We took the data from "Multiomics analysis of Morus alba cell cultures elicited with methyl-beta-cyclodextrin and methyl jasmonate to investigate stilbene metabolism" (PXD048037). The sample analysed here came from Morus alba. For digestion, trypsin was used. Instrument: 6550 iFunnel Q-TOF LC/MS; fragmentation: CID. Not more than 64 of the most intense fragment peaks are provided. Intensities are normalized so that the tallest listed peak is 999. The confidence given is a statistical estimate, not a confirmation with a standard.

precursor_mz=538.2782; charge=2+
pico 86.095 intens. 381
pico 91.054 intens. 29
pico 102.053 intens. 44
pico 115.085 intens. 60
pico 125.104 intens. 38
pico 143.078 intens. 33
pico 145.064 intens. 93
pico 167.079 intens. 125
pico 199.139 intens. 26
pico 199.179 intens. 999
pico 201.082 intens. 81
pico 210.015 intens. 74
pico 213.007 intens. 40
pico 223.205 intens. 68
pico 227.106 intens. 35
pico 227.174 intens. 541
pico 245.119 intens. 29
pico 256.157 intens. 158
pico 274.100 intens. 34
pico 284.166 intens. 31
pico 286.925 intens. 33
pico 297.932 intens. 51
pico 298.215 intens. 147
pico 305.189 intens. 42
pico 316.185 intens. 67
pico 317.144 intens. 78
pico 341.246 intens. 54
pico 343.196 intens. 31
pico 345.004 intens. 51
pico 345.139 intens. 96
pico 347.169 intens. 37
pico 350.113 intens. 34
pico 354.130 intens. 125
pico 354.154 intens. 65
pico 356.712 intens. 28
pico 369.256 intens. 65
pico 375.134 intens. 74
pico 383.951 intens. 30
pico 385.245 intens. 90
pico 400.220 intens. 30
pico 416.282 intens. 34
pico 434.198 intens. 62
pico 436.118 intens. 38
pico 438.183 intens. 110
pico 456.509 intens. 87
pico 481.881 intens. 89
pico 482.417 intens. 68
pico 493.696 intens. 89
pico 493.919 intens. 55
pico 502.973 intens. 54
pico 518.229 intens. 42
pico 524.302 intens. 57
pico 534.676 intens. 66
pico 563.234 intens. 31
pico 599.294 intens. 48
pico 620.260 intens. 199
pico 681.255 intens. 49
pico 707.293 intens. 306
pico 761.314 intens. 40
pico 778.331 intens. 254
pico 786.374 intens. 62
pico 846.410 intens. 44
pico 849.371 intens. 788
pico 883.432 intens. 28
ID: LIAASGESGDR
Match probability: 90%
Calculated monoisotopic mass: 1074.5306 Da | Mass error: +10.5 ppm | Intensity explained: 59% | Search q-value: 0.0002 | From protein: Proteasome subunit beta (L484_002590, W9SNM7) | Neutral mass: 1074.542 Da | Order taken from the database: G9-R11
Assigned peaks:
- 347.169: y3
- 434.198: y4
- 563.234: y5
- 620.260: y6
- 707.293: y7
- 354.154: y7 2+
- 778.331: y8
- 849.371: y9
- 227.174: b2
- 298.215: b3
- 369.256: b4
- 345.139: y7-H2O 2+
- 761.314: y8-NH3
- 883.432: b10-H2O
- 199.179: a2
- 343.196: internal IAAS
- 86.095: imm(L/I)